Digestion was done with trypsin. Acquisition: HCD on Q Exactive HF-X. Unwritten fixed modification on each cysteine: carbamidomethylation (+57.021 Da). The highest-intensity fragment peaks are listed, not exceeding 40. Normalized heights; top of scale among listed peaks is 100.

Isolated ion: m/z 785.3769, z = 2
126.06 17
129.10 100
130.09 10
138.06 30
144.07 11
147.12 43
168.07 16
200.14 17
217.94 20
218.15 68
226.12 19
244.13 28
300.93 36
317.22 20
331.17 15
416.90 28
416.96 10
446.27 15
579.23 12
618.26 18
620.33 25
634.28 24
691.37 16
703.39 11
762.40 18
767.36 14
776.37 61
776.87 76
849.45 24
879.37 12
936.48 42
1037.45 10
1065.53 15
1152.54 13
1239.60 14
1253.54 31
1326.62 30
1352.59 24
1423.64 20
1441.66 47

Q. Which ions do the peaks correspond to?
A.
- y1, 147.12
- y2, 218.15
- y3, 317.22
- y4, 446.27
- y6, 620.33
- y7, 691.37
- y8, 762.40
- y9, 849.45
- y10, 936.48
- y11, 1065.53
- y12, 1152.54
- y13, 1239.60
- y14, 1326.62
- y15, 1441.66
- b2, 244.13
- b3, 331.17
- b6, 634.28
- b9, 879.37
- b11, 1037.45
- b13, 1253.54
- b14, 1352.59
- b15, 1423.64
- y1-H2O, 129.10
- y1-NH3, 130.09
- y2-H2O, 200.14
- b2-H2O, 226.12
- b13-H2O^2, 618.26
- precursor-H2O^2, 776.37
- precursor-NH3^2, 776.87

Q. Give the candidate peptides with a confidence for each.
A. KDSSSESSAASSEVAK
Confidence in the match: 0.99